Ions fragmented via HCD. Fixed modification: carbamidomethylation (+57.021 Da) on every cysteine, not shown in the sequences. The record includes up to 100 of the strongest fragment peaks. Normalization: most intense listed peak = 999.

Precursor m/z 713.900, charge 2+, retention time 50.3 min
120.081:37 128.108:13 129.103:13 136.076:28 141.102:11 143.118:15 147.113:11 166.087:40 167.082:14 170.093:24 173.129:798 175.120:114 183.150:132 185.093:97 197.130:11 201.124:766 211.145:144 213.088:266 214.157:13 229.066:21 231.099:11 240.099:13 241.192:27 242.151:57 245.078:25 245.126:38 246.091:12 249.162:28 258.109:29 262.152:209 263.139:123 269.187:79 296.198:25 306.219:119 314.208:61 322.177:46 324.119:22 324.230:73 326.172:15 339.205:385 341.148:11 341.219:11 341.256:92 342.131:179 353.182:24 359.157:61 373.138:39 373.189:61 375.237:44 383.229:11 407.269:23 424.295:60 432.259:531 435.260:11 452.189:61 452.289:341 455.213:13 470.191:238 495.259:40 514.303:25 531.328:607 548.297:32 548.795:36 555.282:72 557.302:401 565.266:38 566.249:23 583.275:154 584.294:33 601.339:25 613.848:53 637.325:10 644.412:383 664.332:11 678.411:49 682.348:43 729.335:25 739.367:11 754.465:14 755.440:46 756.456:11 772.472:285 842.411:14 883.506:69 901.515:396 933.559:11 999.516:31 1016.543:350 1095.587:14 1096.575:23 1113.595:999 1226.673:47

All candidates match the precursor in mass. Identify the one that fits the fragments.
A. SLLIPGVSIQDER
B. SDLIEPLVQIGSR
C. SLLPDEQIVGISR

SLLPDEQIVGISR, labeled C. Tally of matched b and y ions: 7 for A, 5 for B and 15 for C.

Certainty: secure, 99%
Labelled peaks: 173.129: a2; 175.120: y1; 183.150: int. LP-CO; 185.093: int. PD-CO; 201.124: b2; 211.145: int. LP; 213.088: int. PD; 214.157: int. QI-CO; 240.099: int. EQ-H2O; 242.151: int. QI; 245.078: int. DE; 245.126: y2-NH3; 258.109: int. EQ; 262.152: y2; 296.198: b3-H2O; 314.208: b3; 324.119: int. PDE-H2O; 324.230: int. LLP; 326.172: int. LPD; 341.219: int. QIV; 342.131: int. PDE; 373.138: int. DEQ; 375.237: y3; 432.259: y4; 455.213: int. LPDE; 470.191: int. PDEQ; 514.303: y5-NH3; 531.328: y5; 548.297: y10-H2O^2; 548.795: y10-H2O^2 M+1; 557.302: y10^2; 583.275: int. PDEQI; 613.848: y11^2; 637.325: b6-H2O; 644.412: y6; 682.348: int. PDEQIV; 754.465: y7-H2O; 755.440: y7-NH3; 772.472: y7; 883.506: y8-H2O; 901.515: y8; 999.516: y9-NH3; 1016.543: y9; 1095.587: y10-H2O; 1096.575: y10-NH3; 1113.595: y10; 1226.673: y11